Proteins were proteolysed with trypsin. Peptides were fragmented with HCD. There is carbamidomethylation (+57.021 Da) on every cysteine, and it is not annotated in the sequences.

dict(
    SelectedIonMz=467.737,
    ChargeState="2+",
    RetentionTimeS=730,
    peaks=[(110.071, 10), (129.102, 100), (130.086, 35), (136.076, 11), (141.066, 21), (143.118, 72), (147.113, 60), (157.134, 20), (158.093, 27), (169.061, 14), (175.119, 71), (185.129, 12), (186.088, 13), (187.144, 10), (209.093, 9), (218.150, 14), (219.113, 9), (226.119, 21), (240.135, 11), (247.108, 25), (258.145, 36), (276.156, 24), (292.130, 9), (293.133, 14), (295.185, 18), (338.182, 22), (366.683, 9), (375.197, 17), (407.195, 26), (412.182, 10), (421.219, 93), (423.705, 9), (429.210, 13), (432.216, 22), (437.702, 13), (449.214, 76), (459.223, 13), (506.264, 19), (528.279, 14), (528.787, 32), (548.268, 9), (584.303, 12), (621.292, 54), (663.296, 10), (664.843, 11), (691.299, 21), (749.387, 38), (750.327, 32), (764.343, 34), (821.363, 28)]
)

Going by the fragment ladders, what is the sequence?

The neutral mass of the precursor (m/z 467.737, 2+) is 933.459 Da.

y ladder as read from the C-terminus, with water plus a proton (19.018) as the base:
y1 147.113: +128.095 = K
y2 276.156: +129.043 = E
y3 407.195: +131.039 = M
y4 506.264: +99.069 = V
y5 621.292: +115.028 = D
y6 749.387: +128.095 = K
Subtracting the last y ion from MH+: 185.08 = maybe A + N, or G + Q; order not shown

b ions read from the N-terminal end; the starting point is a proton (1.007):
b2 186.088: +185.081 = maybe A + N, or G + Q; order not shown
b4 429.210: +243.122 = maybe D + K, or R + S; order not shown
b5 528.279: +99.069 = V
Mass difference, last b ion to MH+ minus H2O: 388.18 = residues left unassigned

Result: [185.081]KDVMEK, incomplete where a mass is shown.

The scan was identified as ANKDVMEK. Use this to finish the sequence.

- AN: calculated 185.080, observed 185.081
Whole peptide: calculated 933.459 Da, measured 933.459.

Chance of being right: 0.99
Explained peaks:
y1: 147.113
y2: 276.156
y3: 407.195
y4: 506.264
y5: 621.292
y6: 749.387
y6 2+: 375.197
y7 2+: 432.216
b2: 186.088
b4: 429.210
b5: 528.279
y1-H2O: 129.102
y1-NH3: 130.086
y2-H2O: 258.145
y6-NH3 2+: 366.683
y7-NH3 2+: 423.705
b2-NH3: 169.061
b4-NH3: 412.182
a2: 158.093
parent-NH3 2+: 459.223